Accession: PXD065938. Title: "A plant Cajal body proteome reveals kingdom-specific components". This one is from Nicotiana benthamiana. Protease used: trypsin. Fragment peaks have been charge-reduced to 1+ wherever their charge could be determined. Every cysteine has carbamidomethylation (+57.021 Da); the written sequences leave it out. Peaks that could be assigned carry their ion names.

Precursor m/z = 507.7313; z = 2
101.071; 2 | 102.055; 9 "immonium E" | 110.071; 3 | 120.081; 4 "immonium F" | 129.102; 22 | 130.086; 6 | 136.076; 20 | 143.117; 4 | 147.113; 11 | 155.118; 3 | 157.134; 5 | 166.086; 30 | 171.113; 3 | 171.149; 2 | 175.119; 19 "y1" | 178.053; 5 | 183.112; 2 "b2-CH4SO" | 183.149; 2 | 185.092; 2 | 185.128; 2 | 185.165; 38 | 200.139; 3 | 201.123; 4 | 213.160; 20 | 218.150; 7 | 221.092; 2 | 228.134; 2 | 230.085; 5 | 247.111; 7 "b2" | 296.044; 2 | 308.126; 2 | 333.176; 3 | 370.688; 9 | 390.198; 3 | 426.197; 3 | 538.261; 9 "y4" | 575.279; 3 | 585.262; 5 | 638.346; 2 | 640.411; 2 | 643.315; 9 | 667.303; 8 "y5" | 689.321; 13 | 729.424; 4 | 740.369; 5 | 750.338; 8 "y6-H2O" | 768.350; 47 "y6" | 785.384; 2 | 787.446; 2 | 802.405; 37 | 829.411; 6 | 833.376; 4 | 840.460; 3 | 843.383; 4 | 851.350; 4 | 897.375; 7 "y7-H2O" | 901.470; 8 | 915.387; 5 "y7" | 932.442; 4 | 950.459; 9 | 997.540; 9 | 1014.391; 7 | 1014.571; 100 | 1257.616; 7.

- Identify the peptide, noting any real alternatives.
  VM[Oxidation]TETFDR
Estimated probability: 99%
Alternatives: n/a

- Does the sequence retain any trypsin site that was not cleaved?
  No site was missed.

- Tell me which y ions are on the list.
  y1, y4, y5, y6 and y7.

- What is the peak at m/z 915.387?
  Peak m/z 915.387 -> y7: the last 7 residues (MTETFDR), charge 1+.

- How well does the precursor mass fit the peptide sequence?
  Using the theoretical m/z of 507.7317, one obtains an error of -0.7 ppm.